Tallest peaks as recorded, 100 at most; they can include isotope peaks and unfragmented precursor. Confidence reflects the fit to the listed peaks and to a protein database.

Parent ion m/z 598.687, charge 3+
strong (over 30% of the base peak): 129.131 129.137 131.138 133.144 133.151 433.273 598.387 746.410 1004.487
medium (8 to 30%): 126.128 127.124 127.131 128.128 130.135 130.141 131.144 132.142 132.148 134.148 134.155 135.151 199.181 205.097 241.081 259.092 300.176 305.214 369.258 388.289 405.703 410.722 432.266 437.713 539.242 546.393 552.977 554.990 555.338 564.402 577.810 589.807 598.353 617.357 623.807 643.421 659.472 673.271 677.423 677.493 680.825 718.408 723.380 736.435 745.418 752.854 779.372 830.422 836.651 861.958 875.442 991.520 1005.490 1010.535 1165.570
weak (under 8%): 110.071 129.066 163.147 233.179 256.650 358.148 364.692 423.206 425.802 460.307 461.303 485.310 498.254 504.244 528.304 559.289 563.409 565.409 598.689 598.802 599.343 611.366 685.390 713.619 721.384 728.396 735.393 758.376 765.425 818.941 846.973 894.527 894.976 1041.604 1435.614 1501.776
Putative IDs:
#1 (tmtpro)-QPSEEEIIK(tmtpro)L | very high
Chemical formula: C68[13C]14H138N14[15N]4O25; Share of listed intensity explained: 50%; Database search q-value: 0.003; Organism: Homo sapiens; Specificity: one end was not made by the enzyme; Order not fixed by the main ion series: P2-S3, K9-L10
Assigned peaks: 564.402 -> y2, 677.493 -> y3, 460.307 -> y5++, 433.273 -> b1, 617.357 -> b3, 746.410 -> b4, 875.442 -> b5, 1004.487 -> b6, 546.393 -> y2-H2O, 728.396 -> b4-H2O, 718.408 -> a4, 598.689 -> prec+++, 305.214 -> whole tag, 126.128 -> reporter ion, 127.124 -> reporter ion, 127.131 -> reporter ion, 128.128 -> reporter ion, 129.131 -> reporter ion, 129.137 -> reporter ion, 130.135 -> reporter ion, 130.141 -> reporter ion, 131.138 -> reporter ion, 131.144 -> reporter ion, 132.142 -> reporter ion, 132.148 -> reporter ion, 133.144 -> reporter ion, 133.151 -> reporter ion, 134.148 -> reporter ion, 134.155 -> reporter ion, 135.151 -> reporter ion, 565.409 -> y2 isotope, 1005.490 -> b6 isotope

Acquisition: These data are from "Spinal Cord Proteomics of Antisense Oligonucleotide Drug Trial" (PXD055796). Sample: Homo sapiens. Conditions of this sample: run type: fraction series; material: spinal cord tissue; extract: high-pH reversed-phase peptide fraction; fraction: 60. Proteins were cut into peptides with trypsin. Spectra were recorded on Orbitrap Astral using HCD fragmentation.